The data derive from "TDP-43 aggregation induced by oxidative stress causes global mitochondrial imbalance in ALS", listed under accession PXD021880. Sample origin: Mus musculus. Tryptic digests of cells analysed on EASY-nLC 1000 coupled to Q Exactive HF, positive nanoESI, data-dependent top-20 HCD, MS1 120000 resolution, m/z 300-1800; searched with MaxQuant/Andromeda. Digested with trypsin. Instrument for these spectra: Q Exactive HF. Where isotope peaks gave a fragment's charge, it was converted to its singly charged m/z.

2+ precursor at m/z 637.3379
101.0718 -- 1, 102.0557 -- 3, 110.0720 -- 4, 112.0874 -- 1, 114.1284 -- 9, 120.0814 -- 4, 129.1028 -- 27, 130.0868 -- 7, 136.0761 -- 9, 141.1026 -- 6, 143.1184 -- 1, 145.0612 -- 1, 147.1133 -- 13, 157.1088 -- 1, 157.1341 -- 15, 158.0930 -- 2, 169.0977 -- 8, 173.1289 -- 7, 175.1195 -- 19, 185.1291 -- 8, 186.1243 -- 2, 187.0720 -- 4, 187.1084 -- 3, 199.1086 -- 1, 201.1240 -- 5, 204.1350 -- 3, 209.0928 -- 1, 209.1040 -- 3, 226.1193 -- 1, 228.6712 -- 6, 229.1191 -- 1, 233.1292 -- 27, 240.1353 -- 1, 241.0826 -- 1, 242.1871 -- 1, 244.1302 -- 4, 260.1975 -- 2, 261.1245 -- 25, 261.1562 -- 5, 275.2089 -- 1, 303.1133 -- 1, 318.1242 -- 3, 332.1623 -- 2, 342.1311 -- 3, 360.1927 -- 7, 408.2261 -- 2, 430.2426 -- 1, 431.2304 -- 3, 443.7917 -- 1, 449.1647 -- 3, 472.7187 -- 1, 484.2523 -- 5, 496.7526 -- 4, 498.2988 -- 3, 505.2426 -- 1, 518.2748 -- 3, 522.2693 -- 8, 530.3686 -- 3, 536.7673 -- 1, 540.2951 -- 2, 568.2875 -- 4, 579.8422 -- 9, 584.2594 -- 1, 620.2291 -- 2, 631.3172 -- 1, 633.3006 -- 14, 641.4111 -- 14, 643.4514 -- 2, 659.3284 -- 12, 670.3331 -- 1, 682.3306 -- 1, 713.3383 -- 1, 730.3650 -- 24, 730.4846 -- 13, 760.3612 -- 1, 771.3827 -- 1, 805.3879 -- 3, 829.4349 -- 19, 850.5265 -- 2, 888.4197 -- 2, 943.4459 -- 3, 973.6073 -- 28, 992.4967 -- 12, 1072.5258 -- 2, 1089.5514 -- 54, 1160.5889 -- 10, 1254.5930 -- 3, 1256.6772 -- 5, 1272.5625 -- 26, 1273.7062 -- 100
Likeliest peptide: IAPYVAHNFNK
ID confidence: 99%
Modifications: none | Monoisotopic mass: 1272.6615 Da | Share of listed intensity explained: 39% | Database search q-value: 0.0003 | Order not shown by the fragments: none
Fragment annotation: 147.1133 -> y1, 261.1562 -> y2, 408.2261 -> y3, 522.2693 -> y4, 659.3284 -> y5, 730.3650 -> y6, 829.4349 -> y7, 992.4967 -> y8, 496.7526 -> y8 2+, 1089.5514 -> y9, 1160.5889 -> y10, 185.1291 -> b2, 129.1028 -> y1-H2O, 130.0868 -> y1-NH3, 244.1302 -> y2-NH3, 505.2426 -> y4-NH3, 713.3383 -> y6-NH3, 1072.5258 -> y9-NH3, 536.7673 -> y9-NH3 2+, 157.1341 -> a2, 332.1623 -> APY internal, 360.1927 -> PYV internal, 431.2304 -> APYV internal, 568.2875 -> PYVAH internal, 682.3306 -> PYVAHN internal, 110.0720 -> imm(H), 120.0814 -> imm(F), 136.0761 -> imm(Y)